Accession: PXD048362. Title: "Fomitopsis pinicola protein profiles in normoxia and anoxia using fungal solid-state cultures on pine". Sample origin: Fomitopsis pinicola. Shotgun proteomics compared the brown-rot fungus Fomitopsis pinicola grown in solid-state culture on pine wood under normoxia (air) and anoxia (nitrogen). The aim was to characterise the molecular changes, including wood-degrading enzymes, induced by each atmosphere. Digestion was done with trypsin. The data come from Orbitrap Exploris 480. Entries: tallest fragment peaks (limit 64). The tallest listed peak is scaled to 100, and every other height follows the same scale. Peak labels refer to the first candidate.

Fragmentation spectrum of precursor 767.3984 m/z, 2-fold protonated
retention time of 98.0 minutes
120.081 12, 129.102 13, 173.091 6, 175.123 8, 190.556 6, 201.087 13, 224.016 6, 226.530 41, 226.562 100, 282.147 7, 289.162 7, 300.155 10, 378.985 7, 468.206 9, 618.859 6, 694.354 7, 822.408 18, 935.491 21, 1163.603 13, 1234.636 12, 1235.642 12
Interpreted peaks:
m/z 289.162: y2
m/z 694.354: y5
m/z 822.408: y6
m/z 935.491: y7
m/z 1163.603: y9
m/z 1234.636: y10
m/z 201.087: b2
m/z 300.155: b3
m/z 282.147: b3-H2O
m/z 468.206: b5-H2O
m/z 173.091: a2
m/z 1235.642: y10 isotope
Rank 1: EAVADLLQYLENR - 99%
PTMs: none; Molecular formula: C67H108N18O23; Monoisotopic mass: 1532.7835 Da; Precursor error: -0.8 ppm; Matched intensity: 40%; Bond coverage: 7 of 12; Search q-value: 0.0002; Observed mass: 1532.782 Da; Residues whose order the peaks leave open: E1-A2, D5-L6, Y9-E11, N12-R13